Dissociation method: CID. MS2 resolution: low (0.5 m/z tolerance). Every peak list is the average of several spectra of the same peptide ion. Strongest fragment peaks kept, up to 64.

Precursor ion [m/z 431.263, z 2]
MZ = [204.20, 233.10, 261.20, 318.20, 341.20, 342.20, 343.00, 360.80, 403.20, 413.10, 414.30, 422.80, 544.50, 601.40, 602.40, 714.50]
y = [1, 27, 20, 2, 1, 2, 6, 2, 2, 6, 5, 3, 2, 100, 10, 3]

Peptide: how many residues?
8 residues in total.

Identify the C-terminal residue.
Lysine (K).

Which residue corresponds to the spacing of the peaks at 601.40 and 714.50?
Difference 113.10, in line with leucine or isoleucine (L/I) (residue mass 113.08).

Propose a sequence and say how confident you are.
FLGINLGK
Certainty: 99%

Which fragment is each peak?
[(204.20, "y2"), (233.10, "a2"), (261.20, "b2"), (318.20, "b3"), (601.40, "y6"), (602.40, "y6 M+1"), (714.50, "y7")]

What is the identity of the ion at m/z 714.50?
What appears at m/z 714.50 is y7, namely the last 7 residues (LGINLGK), charge 1+.

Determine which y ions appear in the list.
y2, y6 and y7.

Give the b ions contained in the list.
b2 and b3.

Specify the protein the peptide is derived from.
Dihydroorotate dehydrogenase (quinone), mitochondrial (ura3, P32747), residues 230 to 237.